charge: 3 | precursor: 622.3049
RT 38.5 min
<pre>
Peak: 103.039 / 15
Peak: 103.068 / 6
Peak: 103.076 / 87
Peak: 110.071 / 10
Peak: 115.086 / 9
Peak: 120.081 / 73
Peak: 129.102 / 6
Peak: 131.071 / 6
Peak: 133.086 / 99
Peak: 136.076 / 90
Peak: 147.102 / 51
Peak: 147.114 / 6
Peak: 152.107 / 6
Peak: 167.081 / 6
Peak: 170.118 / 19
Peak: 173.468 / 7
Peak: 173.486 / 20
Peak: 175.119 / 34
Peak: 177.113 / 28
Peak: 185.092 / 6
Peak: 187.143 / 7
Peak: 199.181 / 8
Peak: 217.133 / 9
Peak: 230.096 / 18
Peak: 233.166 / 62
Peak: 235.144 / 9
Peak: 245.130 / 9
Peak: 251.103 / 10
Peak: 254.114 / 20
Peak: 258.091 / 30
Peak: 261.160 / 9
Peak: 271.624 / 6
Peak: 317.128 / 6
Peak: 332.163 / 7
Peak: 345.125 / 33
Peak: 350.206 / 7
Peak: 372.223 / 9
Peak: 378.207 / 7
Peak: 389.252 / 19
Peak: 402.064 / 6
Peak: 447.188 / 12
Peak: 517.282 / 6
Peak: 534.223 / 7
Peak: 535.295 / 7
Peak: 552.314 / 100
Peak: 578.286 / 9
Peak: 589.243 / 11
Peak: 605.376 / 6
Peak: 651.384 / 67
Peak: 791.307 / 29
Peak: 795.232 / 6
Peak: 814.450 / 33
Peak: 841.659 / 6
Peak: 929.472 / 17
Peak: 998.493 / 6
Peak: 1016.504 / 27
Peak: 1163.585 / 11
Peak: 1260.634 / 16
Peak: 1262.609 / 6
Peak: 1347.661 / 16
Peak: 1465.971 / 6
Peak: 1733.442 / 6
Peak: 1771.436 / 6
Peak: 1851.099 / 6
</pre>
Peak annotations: y1 +R = 175.119; y2 +K(hib) = 389.252; y3 +Y = 552.314; y4 +V = 651.384; y5 +Y = 814.450; y6 +D = 929.472; y7 +S = 1016.504; y8 +F = 1163.585; y9 +P = 1260.634; y10 +S = 1347.661; b2 +FI = 261.160; y2-NH3 = 372.223; y3-NH3 = 535.295; y7-H2O = 998.493; a2 = 233.166; SP-H2O internal = 167.081; SP internal = 185.092; PF-CO internal = 217.133; PC(cam)-CO internal = 230.096; PF internal = 245.130; PC(cam) internal = 258.091; SPF internal = 332.163; PC(cam)S internal = 345.125; PFSD internal = 447.188; PC(cam)SPF internal = 589.243; imm(F) = 120.081; imm(Y) = 136.076
Leading candidate: FIPC(cam)SPFSDYVYK(hib)R
Match probability: 0.90
PTMs: carbamidomethylation on C4 and hydroxyisobutyrylation on K13 | Formula: C88H125N19O24S | Precursor mass error: +3.4 ppm | Intensity explained: 57% | Bond coverage: 11 of 13 | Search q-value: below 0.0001 | Protein: Dihydropyrimidinase-related protein 3 (Dpysl3, Q62188) | Protein positions: 468-481 | Taxon: Mus musculus | Neutral mass: 1863.893 Da | Residues the ladder does not order: F1-I2, P3-C4

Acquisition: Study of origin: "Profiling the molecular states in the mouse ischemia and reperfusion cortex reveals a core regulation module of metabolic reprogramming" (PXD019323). The specimen is from Mus musculus. Cleavage enzyme: trypsin. Precursors were fragmented using HCD; instrument: Q Exactive Plus.